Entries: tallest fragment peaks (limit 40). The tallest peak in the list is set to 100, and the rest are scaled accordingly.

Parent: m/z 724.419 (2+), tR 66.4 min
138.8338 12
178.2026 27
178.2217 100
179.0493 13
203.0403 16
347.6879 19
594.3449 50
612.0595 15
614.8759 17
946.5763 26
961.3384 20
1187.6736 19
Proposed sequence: LFPGSPAIYK[GG]LK (confidence 50%) / LFPGSPAIYKLK[GG] (confidence 10%) / anything else (confidence 40%)
Measured neutral mass: 1446.823 Da
Ions assigned, taking the likeliest candidate: 594.34 is y10++ | 946.58 is y7+ | 1187.67 is y10+

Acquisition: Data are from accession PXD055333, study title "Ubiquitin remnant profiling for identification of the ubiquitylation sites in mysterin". Sample origin: Homo sapiens. Experimental condition: strain: HEK293T; material: cells; genotype: mysterin ATPase mutant (K2426A/K2775A) overexpression; extract: K-ε-GG ubiquitin remnant peptide enrichment. Proteins were digested with trypsin. Tandem mass spectra were obtained on Orbitrap Fusion Lumos by means of HCD fragmentation.